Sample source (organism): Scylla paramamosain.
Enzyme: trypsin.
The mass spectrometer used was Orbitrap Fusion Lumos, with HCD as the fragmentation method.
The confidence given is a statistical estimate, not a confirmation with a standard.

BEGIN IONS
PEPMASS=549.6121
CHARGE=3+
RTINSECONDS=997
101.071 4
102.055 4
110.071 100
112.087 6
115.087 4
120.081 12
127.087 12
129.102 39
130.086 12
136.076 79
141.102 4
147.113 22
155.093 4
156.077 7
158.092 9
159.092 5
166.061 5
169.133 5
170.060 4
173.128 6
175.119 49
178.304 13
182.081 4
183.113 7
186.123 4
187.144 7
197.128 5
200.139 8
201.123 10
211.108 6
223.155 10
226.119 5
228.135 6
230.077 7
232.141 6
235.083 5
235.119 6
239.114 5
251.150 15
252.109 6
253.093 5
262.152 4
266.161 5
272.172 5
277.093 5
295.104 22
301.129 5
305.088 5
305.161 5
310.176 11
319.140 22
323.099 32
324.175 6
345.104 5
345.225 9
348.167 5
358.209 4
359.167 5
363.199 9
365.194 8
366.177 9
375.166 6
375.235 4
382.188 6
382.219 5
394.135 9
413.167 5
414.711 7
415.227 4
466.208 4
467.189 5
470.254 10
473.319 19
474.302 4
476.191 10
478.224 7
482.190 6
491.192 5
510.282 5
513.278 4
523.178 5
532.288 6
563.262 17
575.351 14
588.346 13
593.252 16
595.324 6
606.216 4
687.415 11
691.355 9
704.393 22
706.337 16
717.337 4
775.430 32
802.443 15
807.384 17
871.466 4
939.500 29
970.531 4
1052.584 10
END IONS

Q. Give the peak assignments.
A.
mz,ion
175.119,y1+ +R
232.141,y2+ +G
345.225,y3+ +I
473.319,y4+ +K
588.346,y5+ +D
687.415,y6+ +V
802.443,y7+ +D
939.500,y8+ +H
470.254,y8++
1052.584,y9+ +L
595.324,y10++ +H
230.077,b2+ +ND
345.104,b3+ +D
158.092,y1-NH3+
366.177,internal DIH
467.189,internal HDVD
110.071,imm(H)
112.087,imm(R-NH3)

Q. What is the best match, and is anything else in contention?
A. NDDIHLHDVDKIGR 99%

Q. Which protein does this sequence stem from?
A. Cryptocyanin (O3P69_003805, A0AAW0UDB6), residues 297 to 310; the same sequence is also encoded elsewhere (other genes: 2).